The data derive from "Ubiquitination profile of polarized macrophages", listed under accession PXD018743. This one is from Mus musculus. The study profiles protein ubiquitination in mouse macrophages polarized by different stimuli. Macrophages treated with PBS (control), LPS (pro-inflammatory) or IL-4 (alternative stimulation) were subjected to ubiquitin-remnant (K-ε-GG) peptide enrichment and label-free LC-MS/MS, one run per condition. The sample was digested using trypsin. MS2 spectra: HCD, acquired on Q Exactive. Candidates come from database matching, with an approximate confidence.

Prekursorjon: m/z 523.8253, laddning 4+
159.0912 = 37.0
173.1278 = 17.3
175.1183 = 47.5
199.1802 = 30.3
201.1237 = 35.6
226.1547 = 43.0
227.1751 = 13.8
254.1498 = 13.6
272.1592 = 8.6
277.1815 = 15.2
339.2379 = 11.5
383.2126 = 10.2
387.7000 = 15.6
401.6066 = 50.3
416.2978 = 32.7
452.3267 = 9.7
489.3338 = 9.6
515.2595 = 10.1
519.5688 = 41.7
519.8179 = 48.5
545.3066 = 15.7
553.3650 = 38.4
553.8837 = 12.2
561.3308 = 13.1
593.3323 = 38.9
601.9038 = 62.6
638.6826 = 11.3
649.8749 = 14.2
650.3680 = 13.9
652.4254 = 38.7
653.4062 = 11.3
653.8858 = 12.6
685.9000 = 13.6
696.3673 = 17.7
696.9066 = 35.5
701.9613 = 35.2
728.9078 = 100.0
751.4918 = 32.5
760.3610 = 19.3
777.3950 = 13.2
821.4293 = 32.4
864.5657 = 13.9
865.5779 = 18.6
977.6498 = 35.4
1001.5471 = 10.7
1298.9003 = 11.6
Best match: KFDLWSLPKILVVHLKR, very strong, 99%
Precursor mass error: +0.0 ppm; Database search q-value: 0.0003; Taxon: Mus musculus; Observed mass: 2091.272 Da; Order taken from the database: K1-W5, P8-K9, L15-K16
Ions assigned: immonium W 159.0912; internal-SL-28 173.1278; y1 175.1183; internal-IL-28 199.1802; internal-SL 201.1237; internal-PK 226.1547; internal-IL 227.1751; y4^2+ 277.1815; internal-LPK 339.2379; y10^3+ 401.6066; y3 416.2978; y8^2+ 489.3338; precursor-17^4+ 519.5688; precursor-17^4+ isotope 519.8179; y4 553.3650; y10^2+ 601.9038; y5 652.4254; y12^2+ 701.9613; y6 751.4918; b6-17 760.3610; b6 777.3950; y7 864.5657; y8 977.6498